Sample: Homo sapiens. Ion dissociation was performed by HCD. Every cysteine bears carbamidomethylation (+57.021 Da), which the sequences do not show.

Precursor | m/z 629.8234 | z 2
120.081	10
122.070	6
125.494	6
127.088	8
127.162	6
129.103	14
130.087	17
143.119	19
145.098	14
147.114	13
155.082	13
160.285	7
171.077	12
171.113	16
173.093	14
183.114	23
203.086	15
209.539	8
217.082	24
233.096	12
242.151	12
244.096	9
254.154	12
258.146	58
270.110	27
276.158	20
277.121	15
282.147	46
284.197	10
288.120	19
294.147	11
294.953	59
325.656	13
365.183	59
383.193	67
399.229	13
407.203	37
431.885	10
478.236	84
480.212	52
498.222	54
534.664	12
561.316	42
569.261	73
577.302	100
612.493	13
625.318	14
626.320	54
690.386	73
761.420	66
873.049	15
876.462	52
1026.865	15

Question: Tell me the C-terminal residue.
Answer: Lysine, symbol K.

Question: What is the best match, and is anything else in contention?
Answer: {"(-17.03)-QVATDALVAMEK": "confident"}

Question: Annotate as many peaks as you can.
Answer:
m/z 577.302: y5
m/z 478.236: y4
m/z 569.261: b6
m/z 690.386: y6
m/z 383.193: b4
m/z 761.420: y7
m/z 365.183: b4-H2O
m/z 258.146: y2-H2O
m/z 498.222: b5
m/z 876.462: y8
m/z 480.212: b5-H2O
m/z 282.147: b3
m/z 407.203: y3
m/z 270.110: internal ATD-H2O
m/z 217.082: internal TD
m/z 183.114: a2
m/z 276.158: y2
m/z 143.119: internal VA-CO
m/z 288.120: internal ATD
m/z 130.087: y1-NH3
m/z 171.113: internal VA
m/z 203.086: internal AM
m/z 145.098: internal AT-CO
m/z 173.093: internal AT
m/z 129.103: y1-H2O
m/z 147.114: y1
m/z 155.082: internal AT-H2O
m/z 399.229: internal DALV
m/z 254.154: a3
m/z 284.197: internal ALV